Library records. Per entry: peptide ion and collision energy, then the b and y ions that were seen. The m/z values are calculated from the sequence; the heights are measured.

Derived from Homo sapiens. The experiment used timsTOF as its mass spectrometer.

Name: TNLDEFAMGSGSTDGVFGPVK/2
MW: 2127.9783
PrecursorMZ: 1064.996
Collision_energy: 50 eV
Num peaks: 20
329.182 338 b3
400.255 897 y4
444.209 684 b4
547.324 999 y5
573.251 299 b5
646.392 260 y6
703.414 362 y7
720.320 488 b6
791.357 338 b7
818.441 519 y8
922.398 661 b8
979.419 401 b9
1006.520 653 y10
1063.542 181 y11
1066.451 252 b10
1150.574 417 y12
1207.595 315 y13
1311.552 87 b13
1338.636 322 y14
1409.673 142 y15

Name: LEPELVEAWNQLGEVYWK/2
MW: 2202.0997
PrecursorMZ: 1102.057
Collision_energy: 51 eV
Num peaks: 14
243.134 626 b2
333.192 842 y2
340.187 999 b3
469.229 662 b4
582.313 277 b5
595.324 879 y4
681.382 590 b6
724.366 710 y5
781.388 638 y6
810.424 602 b7
881.461 578 b8
894.472 650 y7
1136.573 108 y9
1522.733 301 y12

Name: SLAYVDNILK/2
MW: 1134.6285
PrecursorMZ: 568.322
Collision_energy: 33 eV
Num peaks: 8
272.160 702 b3
373.281 567 y3
487.324 675 y4
602.351 423 y5
701.419 999 y6
763.362 603 b7
864.483 873 y7
935.520 855 y8

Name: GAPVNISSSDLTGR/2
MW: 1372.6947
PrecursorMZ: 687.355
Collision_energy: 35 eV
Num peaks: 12
232.140 570 y2
325.187 833 b4
333.188 614 y3
439.230 876 b5
446.272 622 y4
552.314 421 b6
648.331 315 y6
735.363 561 y7
822.395 999 y8
935.479 683 y9
1049.522 464 y10
1148.591 412 y11

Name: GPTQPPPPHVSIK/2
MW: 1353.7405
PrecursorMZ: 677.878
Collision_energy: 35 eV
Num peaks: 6
384.188 103 b4
446.297 999 y4
777.462 494 y7
874.515 678 y8
971.567 792 y9
1008.526 413 b10

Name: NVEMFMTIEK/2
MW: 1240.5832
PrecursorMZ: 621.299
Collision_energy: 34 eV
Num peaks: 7
389.239 488 y3
490.287 310 y4
621.328 999 y5
768.396 751 y6
899.437 410 y7
1028.479 643 y8
1127.547 472 y9

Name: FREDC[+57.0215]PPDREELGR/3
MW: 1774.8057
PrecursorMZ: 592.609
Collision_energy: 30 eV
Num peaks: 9
380.209 754 y6²⁺
548.246 537 b4
587.259 923 b9²⁺
614.791 669 y10²⁺
672.304 999 y11²⁺
708.277 490 b5
736.825 820 y12²⁺
772.844 631 b12²⁺
805.330 434 b6

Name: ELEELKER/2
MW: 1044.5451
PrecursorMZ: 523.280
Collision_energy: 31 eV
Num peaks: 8
304.162 999 y2
432.257 480 y3
545.341 729 y4
674.383 420 y5
742.398 420 b6
803.426 669 y6
871.441 370 b7
916.510 330 y7

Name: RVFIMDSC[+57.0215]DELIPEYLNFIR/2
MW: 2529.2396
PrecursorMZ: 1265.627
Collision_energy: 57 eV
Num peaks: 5
435.271 649 y3
647.370 92 b5
762.397 999 b6
1124.486 475 b9
1406.768 400 y11

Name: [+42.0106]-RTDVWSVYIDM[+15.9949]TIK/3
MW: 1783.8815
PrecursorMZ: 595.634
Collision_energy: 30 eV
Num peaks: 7
525.256 639 b8²⁺
636.321 531 y10²⁺
639.312 549 b10²⁺
685.855 999 y11²⁺
743.368 945 y12²⁺
886.442 495 b7
1271.634 306 y10

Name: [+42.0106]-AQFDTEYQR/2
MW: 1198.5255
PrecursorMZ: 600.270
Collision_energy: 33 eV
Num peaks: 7
242.114 376 b2
466.241 523 y3
595.283 246 y4
696.331 523 y5
811.358 999 y6
958.427 519 y7
1086.485 99 y8

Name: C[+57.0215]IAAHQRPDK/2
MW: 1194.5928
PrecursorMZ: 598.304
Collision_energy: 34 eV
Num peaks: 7
274.122 999 b2
345.159 263 b3
515.294 53 y4
643.352 186 y5
780.411 177 y6
851.448 53 y7
922.485 306 y8